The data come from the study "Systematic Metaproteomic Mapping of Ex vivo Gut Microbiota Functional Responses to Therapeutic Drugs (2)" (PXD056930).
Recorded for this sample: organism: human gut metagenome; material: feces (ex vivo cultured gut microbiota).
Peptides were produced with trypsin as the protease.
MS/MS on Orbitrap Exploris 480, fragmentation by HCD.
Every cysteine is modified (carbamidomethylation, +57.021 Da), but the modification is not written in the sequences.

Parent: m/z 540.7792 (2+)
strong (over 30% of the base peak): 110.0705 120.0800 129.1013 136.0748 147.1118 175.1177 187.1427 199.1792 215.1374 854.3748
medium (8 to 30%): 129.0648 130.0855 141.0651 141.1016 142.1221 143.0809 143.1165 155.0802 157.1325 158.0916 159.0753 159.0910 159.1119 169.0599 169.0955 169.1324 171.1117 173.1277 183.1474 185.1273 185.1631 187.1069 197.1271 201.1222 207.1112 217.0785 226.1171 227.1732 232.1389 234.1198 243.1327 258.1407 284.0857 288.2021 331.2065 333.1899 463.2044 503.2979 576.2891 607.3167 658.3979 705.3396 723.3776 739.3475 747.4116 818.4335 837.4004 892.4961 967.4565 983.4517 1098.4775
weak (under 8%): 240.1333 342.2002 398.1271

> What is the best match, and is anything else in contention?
{"LLDYICAGR": "99%"}

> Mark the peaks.
175.1177 [y(1) +R], 232.1389 [y(2) +G], 463.2044 [y(4) +CA], 576.2891 [y(5) +I], 739.3475 [y(6) +Y], 854.3748 [y(7) +D], 967.4565 [y(8) +L], 227.1732 [b(2) +LL], 342.2002 [b(3) +D], 158.0916 [y(1)-NH3], 199.1792 [a(2)], 136.0748 [immonium Y]

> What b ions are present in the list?
b2 and b3.

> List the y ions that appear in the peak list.
y1, y2, y4, y5, y6, y7 and y8.

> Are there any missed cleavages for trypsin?
It has none.